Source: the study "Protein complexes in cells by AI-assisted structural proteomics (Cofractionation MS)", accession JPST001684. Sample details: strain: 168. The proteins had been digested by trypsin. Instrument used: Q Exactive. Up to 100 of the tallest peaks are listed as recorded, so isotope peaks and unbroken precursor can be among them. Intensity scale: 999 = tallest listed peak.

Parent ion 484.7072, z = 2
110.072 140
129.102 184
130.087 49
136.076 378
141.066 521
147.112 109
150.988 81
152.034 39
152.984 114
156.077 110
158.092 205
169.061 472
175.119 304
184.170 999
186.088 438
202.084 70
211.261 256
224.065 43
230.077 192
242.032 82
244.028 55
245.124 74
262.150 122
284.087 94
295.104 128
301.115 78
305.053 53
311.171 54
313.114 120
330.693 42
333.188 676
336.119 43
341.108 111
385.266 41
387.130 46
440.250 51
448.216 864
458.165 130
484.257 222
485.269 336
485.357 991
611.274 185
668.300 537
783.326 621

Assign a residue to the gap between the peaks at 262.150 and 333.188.
It works out to 71.038, which fits alanine (A) (residue mass 71.037).

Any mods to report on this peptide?
Nope.

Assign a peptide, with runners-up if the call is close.
ANDGYDASR (confident, 99%)

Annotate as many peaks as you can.
136.076 = imm(Y); 158.092 = a2; 169.061 = b2-NH3; 175.119 = y1; 186.088 = b2; 202.084 = int ND-CO; 230.077 = int ND; 245.124 = y2-NH3; 262.150 = y2; 284.087 = b3-NH3; 301.115 = b3; 333.188 = y3; 336.119 = int DGY; 341.108 = b4-NH3; 448.216 = y4; 611.274 = y5; 668.300 = y6; 783.326 = y7

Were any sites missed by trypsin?
Missed cleavages: none.

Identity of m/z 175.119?
At m/z 175.119 the ion is y1, which denotes the last residue (R), charge 1+.